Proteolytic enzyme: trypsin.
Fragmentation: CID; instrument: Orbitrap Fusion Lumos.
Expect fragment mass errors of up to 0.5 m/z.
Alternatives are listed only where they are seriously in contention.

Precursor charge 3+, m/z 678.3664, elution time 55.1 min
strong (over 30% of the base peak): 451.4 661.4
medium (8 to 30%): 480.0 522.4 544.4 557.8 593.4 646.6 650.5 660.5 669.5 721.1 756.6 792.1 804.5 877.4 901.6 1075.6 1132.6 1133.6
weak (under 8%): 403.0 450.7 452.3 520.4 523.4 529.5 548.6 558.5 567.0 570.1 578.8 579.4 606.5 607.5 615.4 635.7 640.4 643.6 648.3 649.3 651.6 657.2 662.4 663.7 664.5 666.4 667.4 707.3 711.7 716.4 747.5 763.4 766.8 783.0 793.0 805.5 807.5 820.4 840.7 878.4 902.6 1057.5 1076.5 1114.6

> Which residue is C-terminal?
K, that is, lysine.

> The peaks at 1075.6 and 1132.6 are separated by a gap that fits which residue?
For a gap of 57.0, the match is glycine (G), with residue mass 57.0.

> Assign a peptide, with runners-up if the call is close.
(+304.21)-DEVDGGPTGPPGGAAK(+304.21), probability 99%

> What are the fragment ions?
451.4 y_1; 452.3 y_1 iso1; 480.0 y_8²⁺; 522.4 y_2; 523.4 y_2 iso1; 557.8 b_9-H2O²⁺; 578.8 y_10²⁺; 593.4 y_3; 607.5 y_11²⁺; 615.4 b_10²⁺; 648.3 b_3; 649.3 b_3 iso1; 650.5 y_4; 651.6 y_4 iso1; 721.1 b_13²⁺; 756.6 b_14²⁺; 763.4 b_4; 792.1 b_15²⁺; 804.5 y_6; 805.5 y_6 iso1; 807.5 y_15²⁺; 820.4 b_5; 877.4 b_6; 878.4 b_6 iso1; 901.6 y_7; 902.6 y_7 iso1; 1075.6 b_8; 1076.5 b_8 iso1; 1114.6 b_9-H2O; 1132.6 b_9; 1133.6 b_9 iso1

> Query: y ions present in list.
y1, y2, y3, y4, y6, y7, y8, y10, y11 and y15.

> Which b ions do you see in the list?
b3, b4, b5, b6, b8, b9, b10, b13, b14 and b15.

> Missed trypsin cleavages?
Count: 0.